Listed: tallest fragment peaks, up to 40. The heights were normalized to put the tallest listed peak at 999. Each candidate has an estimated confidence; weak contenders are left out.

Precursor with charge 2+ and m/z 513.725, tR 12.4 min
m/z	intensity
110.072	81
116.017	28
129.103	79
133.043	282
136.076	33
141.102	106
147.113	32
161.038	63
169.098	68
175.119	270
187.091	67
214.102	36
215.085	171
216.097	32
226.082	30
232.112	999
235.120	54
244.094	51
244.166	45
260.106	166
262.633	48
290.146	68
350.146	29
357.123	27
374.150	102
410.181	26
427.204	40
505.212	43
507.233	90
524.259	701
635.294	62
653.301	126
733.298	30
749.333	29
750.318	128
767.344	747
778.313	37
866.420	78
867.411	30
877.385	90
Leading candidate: C[+57.0215]VNEPHDR
Est. probability: 0.99
Runners-up: n/a
Chemical formula: C40H63N15O15S; Protein match: VOC domain-containing protein (BKP66_00850, A0AAP7N8H6); Residues: 97-104; Organism: Bacillus amyloliquefaciens; Measured neutral mass: 1025.435 Da; Residues the ladder does not order: none
Fragment annotation: H immonium at 110.072 | a1 at 133.043 | y1 at 175.119 | internal NE-CO at 216.097 | internal NE-H2O at 226.082 | a2 at 232.112 | internal PH at 235.120 | internal NE at 244.094 | b2 at 260.106 | y4²⁺ at 262.633 | y2 at 290.146 | internal PHD at 350.146 | b3-NH3 at 357.123 | b3 at 374.150 | y3-NH3 at 410.181 | y3 at 427.204 | precursor-NH3²⁺ at 505.212 | y4-NH3 at 507.233 | y4 at 524.259 | y5-H2O at 635.294 | y5 at 653.301 | y6-H2O at 749.333 | y6-NH3 at 750.318 | y6 at 767.344 | y7 at 866.420

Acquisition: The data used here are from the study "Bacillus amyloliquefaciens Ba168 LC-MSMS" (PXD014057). Taxon: Bacillus amyloliquefaciens. Recorded for this sample: strain: Ba168 (CGMCC 6462); material: culture supernatant proteins; medium: inorganic nitrogen medium (glucose, ammonium sulfate); time: 72 h; extract: ammonium sulfate precipitate, tryptic digest. Protein cleavage by trypsin. Data acquired on Q Exactive.